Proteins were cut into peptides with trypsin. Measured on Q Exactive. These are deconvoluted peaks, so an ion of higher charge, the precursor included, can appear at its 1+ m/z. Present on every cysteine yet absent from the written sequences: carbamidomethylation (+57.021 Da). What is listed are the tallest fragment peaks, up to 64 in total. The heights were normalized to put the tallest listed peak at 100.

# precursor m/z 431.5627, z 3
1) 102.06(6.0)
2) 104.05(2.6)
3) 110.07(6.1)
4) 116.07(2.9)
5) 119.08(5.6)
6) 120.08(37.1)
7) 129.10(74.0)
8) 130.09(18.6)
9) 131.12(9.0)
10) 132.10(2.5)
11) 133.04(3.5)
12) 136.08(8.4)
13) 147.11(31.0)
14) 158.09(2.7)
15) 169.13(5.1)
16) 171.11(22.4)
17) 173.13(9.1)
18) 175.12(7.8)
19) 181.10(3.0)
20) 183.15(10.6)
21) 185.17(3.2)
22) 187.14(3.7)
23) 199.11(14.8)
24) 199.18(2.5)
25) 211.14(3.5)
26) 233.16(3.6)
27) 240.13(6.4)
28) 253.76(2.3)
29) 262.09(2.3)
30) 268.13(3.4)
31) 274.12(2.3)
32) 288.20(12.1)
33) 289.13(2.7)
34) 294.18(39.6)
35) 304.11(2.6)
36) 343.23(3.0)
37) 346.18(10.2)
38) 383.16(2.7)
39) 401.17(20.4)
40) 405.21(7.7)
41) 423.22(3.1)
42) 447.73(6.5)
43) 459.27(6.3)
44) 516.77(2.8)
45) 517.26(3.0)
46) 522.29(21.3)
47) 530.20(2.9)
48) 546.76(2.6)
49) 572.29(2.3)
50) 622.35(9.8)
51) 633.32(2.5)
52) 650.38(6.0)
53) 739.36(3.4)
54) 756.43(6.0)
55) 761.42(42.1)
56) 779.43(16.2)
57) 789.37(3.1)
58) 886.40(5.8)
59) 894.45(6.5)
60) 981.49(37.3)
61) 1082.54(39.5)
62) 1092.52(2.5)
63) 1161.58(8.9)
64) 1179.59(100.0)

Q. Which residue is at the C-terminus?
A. Lysine, written K.

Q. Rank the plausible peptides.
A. LPTSDEKVEFK [confident]

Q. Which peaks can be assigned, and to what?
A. [(147.11, "y1"), (294.18, "y2"), (423.22, "y3"), (522.29, "y4"), (650.38, "y5"), (779.43, "y6"), (894.45, "y7"), (447.73, "y7++"), (981.49, "y8"), (1082.54, "y9"), (1179.59, "y10"), (211.14, "b2"), (129.10, "y1-H2O"), (130.09, "y1-NH3"), (405.21, "y3-H2O"), (761.42, "y6-H2O"), (1161.58, "y10-H2O"), (183.15, "a2"), (171.11, "internal PT-CO"), (181.10, "internal PT-H2O"), (199.11, "internal PT"), (304.11, "internal TSD"), (401.17, "internal PTSD"), (102.06, "immonium E"), (120.08, "immonium F")]